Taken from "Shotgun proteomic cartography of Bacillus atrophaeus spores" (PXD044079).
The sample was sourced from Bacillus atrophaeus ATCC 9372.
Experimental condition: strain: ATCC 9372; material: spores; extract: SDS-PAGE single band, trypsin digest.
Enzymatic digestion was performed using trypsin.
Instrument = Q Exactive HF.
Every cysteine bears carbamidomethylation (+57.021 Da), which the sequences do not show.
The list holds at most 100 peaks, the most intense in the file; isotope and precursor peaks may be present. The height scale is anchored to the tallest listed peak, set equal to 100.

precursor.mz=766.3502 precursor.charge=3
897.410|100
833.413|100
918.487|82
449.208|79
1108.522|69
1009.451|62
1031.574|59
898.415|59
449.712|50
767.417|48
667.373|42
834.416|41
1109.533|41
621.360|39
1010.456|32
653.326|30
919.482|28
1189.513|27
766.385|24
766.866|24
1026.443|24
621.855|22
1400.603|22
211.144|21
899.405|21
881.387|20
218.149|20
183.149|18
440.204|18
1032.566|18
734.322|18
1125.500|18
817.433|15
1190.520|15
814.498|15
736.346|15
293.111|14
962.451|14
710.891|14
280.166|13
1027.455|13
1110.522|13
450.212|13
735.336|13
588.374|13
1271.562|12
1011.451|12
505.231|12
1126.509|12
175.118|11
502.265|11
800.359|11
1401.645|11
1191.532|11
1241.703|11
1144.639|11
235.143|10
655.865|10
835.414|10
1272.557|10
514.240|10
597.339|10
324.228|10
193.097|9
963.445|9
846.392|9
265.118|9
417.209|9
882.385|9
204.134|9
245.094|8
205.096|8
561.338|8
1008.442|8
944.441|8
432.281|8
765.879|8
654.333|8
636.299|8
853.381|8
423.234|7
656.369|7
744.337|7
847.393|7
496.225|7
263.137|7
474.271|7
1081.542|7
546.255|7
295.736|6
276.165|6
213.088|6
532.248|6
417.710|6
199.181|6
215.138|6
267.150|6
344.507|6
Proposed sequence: GYGVHGYFQVYEPM(ox)TEFTR
Confidence: confident
Molecular formula: C106H145N25O31S; Share of listed intensity explained: 56%; Cleavages seen: 12 of 18; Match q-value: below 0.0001; Protein match: Catalase (BATR1942_17545, A0ABM5M350); Residues the ladder does not order: G1-H5, G6-Y7, T15-E16
Explained peaks: 175.118 y1 | 276.165 y2 | 423.234 y3 | 653.326 y5 | 800.359 y6 | 897.410 y7 | 449.208 y7++ | 1026.443 y8 | 1189.513 y9 | 514.240 b5 | 734.322 b7 | 881.387 b8 | 1009.451 b9 | 505.231 b9++ | 1108.522 b10 | 1271.562 b11 | 636.299 b11++ | 1400.603 b12 | 833.413 y7-CH4SO | 417.209 y7-CH4SO++ | 440.204 y7-H2O++ | 962.451 y8-CH4SO | 1008.442 y8-H2O | 496.225 b5-H2O | 546.255 b10-NH3++ | 193.097 a2 | 235.143 internal-VY-CO | 245.094 internal-PM(ox) | 263.137 internal-VY | 265.118 internal-YE-CO | 293.111 internal-YE | 417.710 y7-CH4SO++ isotope | 449.712 y7++ isotope | 450.212 y7++ 2nd isotope | 654.333 y5 isotope | 834.416 y7-CH4SO isotope | 835.414 y7-CH4SO 2nd isotope | 882.385 b8 isotope | 898.415 y7 isotope | 1010.456 b9 isotope | 1011.451 b9 2nd isotope | 1027.455 y8 isotope | 1109.533 b10 isotope | 1190.520 y9 isotope | 1191.532 y9 2nd isotope | 1272.557 b11 isotope